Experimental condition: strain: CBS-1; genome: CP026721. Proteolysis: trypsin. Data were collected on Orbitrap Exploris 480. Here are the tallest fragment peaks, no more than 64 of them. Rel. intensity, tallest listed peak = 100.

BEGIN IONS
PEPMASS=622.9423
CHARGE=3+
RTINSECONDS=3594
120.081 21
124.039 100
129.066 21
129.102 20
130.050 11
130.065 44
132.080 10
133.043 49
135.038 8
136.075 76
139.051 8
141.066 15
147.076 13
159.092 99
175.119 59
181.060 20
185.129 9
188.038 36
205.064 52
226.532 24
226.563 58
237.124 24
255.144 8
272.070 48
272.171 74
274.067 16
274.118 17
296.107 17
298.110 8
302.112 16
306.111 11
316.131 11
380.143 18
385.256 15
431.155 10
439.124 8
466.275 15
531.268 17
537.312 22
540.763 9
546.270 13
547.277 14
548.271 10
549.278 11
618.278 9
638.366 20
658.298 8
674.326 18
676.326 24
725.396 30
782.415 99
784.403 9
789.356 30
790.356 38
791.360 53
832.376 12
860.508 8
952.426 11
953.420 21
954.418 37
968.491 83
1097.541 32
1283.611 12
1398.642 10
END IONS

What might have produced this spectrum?
- GM(+15.99)TYDWEWGSTAYKR: 99%

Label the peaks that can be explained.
{"136.075": "imm. Y", "141.066": "b2-CH4SO", "159.092": "imm. W", "175.119": "y1", "205.064": "b2", "306.111": "b3", "380.143": "internal-TYD", "431.155": "internal-DWE", "466.275": "y3", "537.312": "y4", "540.763": "y9-NH3²⁺", "549.278": "y9²⁺", "638.366": "y5", "725.396": "y6", "782.415": "y7", "968.491": "y8", "1097.541": "y9", "1283.611": "y10", "1398.642": "y11"}

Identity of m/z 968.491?
The ion at m/z 968.491 is y8, corresponding to the last 8 residues (WGSTAYKR), charge 1+.